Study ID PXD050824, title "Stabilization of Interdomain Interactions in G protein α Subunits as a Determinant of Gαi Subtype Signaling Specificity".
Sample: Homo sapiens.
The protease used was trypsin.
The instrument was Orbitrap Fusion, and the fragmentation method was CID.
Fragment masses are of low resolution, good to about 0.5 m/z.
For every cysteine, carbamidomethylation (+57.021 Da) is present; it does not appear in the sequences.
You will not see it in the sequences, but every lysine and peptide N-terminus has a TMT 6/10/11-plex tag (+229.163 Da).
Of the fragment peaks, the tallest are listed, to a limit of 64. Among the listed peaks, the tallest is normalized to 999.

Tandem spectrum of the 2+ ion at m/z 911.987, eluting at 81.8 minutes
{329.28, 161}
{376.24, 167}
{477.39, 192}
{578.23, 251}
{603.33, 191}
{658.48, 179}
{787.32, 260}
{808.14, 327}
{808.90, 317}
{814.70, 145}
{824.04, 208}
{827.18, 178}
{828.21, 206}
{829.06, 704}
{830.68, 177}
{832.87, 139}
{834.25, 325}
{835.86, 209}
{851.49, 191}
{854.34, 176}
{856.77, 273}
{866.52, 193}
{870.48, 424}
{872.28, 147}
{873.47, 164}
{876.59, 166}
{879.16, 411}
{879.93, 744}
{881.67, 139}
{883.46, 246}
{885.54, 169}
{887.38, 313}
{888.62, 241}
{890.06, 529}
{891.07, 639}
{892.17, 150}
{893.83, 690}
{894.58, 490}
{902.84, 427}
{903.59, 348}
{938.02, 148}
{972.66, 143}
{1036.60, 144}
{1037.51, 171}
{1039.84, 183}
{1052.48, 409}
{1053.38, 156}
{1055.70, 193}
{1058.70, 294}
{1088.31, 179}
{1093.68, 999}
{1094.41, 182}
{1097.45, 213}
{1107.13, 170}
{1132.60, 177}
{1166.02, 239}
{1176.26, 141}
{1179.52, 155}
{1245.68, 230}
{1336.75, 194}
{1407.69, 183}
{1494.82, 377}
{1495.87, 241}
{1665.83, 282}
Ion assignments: 376.24 [y1 +K], 477.39 [y2 +T], 578.23 [y3 +T], 851.49 [y5 +CL], 1036.60 [y7 +NA], 1336.75 [y10 +GNE], 1407.69 [y11 +A], 1494.82 [y12 +S], 329.28 [b1 +V], 658.48 [b5], 787.32 [b6 +E], 972.66 [b8 +NA], 1132.60 [b9 +C], 1245.68 [b10 +L], 883.46 [b7-18], 902.84 [precursor-18^2], 1495.87 [y12 isotope]
Sequence: VSAGNENACLTTK
Match probability: 99%
Modified residues: only the fixed ones | Formula: C70[13C]8H133N19[15N]2O26S | Share of listed intensity explained: 22% | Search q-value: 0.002 | Neutral mass: 1821.959 Da | Order taken from the database: G4-N5, N7-A8